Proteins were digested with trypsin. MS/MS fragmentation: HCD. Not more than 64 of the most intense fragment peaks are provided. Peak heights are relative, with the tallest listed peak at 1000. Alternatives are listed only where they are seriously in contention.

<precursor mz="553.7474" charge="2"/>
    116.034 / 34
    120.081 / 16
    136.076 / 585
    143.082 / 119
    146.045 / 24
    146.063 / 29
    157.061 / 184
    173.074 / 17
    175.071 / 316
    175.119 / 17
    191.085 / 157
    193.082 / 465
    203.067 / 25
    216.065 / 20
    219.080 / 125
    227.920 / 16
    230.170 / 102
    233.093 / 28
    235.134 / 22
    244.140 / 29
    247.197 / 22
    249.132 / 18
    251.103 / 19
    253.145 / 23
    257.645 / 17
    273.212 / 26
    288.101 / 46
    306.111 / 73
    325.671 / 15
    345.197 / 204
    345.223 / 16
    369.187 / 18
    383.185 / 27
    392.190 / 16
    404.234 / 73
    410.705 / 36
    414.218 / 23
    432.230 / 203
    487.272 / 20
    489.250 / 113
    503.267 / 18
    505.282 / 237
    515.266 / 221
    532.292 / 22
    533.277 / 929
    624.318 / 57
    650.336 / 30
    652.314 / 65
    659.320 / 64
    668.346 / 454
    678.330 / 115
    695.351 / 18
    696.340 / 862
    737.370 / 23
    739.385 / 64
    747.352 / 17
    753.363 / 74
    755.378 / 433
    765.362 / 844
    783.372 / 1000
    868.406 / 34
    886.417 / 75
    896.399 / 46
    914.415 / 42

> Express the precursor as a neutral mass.
Neutral mass: 1105.480 Da; formula: (m/z − 1.00728) × 2.

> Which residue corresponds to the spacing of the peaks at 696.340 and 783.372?
That is a gap of 87.032, so it matches serine (S) (residue mass 87.032).

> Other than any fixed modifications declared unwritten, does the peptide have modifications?
Yes, it is modified: a TMT 6/10/11-plex tag on the N-terminus.

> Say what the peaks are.
y2 +SS 193.082, b1 +(+229.16)-D 345.197, b2 +S 432.230, b3 +T 533.277, b4 +Y 696.340, b5 +S 783.372, b6 +M 914.415, y2-H2O 175.071, y3-H2O 306.111, b2-H2O 414.218, b3-H2O 515.266, b4-H2O 678.330, b5-H2O 765.362, b6-H2O 896.399, a2 404.234, a3 505.282, a4 668.346, a5 755.378, a6 886.417, int SM-CO 191.085, int SM 219.080, int YS-H2O 233.093, int YS 251.103, immonium Y 136.076, cleaved tag 230.170

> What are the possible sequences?
(+229.16)-DSTYSMSS
Estimated confidence: confident, 99%

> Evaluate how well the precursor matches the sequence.
The m/z should be 553.7473 in theory, so the error is +0.2 ppm.

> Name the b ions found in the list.
b1, b2, b3, b4, b5 and b6.

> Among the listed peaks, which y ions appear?
y2.